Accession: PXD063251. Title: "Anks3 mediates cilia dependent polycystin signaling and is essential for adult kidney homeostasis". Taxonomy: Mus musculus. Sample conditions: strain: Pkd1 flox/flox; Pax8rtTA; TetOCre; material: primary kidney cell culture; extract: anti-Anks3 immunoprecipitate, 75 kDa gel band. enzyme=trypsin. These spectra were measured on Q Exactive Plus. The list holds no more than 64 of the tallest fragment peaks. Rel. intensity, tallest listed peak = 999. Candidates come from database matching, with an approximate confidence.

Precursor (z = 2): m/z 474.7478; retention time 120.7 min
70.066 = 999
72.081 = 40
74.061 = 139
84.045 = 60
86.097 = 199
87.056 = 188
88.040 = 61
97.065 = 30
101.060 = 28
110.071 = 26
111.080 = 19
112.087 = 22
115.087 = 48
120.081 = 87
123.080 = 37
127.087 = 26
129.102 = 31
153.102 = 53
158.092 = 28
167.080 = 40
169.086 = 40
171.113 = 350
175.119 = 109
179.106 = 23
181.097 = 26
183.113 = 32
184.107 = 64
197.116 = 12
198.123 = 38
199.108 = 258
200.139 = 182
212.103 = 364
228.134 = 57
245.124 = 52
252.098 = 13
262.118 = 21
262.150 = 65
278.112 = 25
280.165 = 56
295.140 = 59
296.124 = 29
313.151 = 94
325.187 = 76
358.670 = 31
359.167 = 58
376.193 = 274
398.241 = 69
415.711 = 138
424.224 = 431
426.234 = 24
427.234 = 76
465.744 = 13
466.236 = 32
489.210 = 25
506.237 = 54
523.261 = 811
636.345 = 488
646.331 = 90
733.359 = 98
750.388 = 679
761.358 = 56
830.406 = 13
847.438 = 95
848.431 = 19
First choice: TPNIFNSR (prob. 0.99)
Mods: none; Elemental formula: C41H65N13O13; Precursor error: -1.5 ppm; Bonds covered: 7 of 7; Neutral mass: 947.481 Da
Peak labels: 70.066 = P immonium, 74.061 = a1, 86.097 = L/I immonium, 87.056 = N immonium, 112.087 = R-NH3 immonium, 120.081 = F immonium, 158.092 = y1-NH3, 171.113 = a2, 175.119 = y1, 181.097 = b2-H2O, 184.107 = int. PN-CO, 199.108 = b2, 200.139 = int. NI-CO, 212.103 = int. PN, 228.134 = int. NI, 245.124 = y2-NH3, 262.118 = int. FN, 262.150 = y2, 295.140 = b3-H2O, 296.124 = b3-NH3, 313.151 = b3, 325.187 = int. PNI, 359.167 = y3-NH3, 376.193 = y3, 398.241 = a4, 415.711 = y7-NH3(2+), 424.224 = y7(2+), 426.234 = b4, 465.744 = precursor-H2O(2+), 466.236 = precursor-NH3(2+), 506.237 = y4-NH3, 523.261 = y4, 636.345 = y5, 733.359 = y6-NH3, 750.388 = y6, 830.406 = y7-NH3, 847.438 = y7